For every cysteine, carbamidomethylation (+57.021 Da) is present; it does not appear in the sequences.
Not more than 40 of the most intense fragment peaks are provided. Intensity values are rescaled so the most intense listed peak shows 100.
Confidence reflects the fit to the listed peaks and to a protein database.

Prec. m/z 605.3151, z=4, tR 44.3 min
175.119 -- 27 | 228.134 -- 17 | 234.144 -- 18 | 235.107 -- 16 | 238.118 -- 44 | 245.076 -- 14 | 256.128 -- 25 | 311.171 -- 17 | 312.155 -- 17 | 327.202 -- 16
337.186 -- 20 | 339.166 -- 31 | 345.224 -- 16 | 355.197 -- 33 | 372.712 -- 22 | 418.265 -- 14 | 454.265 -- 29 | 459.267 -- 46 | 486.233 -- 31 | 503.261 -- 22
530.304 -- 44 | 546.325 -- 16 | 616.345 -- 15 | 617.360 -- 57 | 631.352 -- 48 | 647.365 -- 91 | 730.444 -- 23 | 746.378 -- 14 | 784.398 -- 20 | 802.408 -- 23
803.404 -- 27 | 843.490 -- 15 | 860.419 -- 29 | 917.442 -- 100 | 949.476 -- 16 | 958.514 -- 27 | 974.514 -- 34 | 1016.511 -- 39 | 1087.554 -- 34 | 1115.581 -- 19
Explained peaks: 175.119 = y1, 345.224 = y3, 459.267 = y4, 530.304 = y5, 631.352 = y6, 746.378 = y7, 803.404 = y8, 860.419 = y9, 917.442 = y10, 1016.511 = y11, 1115.581 = y12, 228.134 = b2, 503.261 = b5, 616.345 = b6, 802.408 = b8, 949.476 = b9, 1087.554 = y23-NH3++, 339.166 = b4-NH3, 486.233 = b5-NH3, 784.398 = b8-H2O, 238.118 = internal PGT-H2O, 256.128 = internal PGT, 355.197 = internal PGTV, 454.265 = internal PGTVV
Proposed peptide: QVGAFLADFPGTVVVGGGDTANAVR, secure
PTMs: none
Molecular formula: C107H168N30O34
Monoisotopic mass: 2417.2339 Da
Mass error: -1.1 ppm
Share of listed intensity explained: 64%
Backbone bonds with an ion: 16 of 24
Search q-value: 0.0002
Protein: Phosphoglycerate kinase (pgk, B5Y8I0)
Residues the ladder does not order: Q1-V2, G3-F5, A7-D8, P10-V13, A23-V24

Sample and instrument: The sample: organism: SEM1b microbial consortium (Ruminiclostridium thermocellum, Coprothermobacter proteolyticus, Methanothermobacter thermautotrophicus and others); material: cells from culture; medium: spruce cellulose medium; time: 18 h. For digestion, trypsin was used. Setup: Q Exactive, HCD.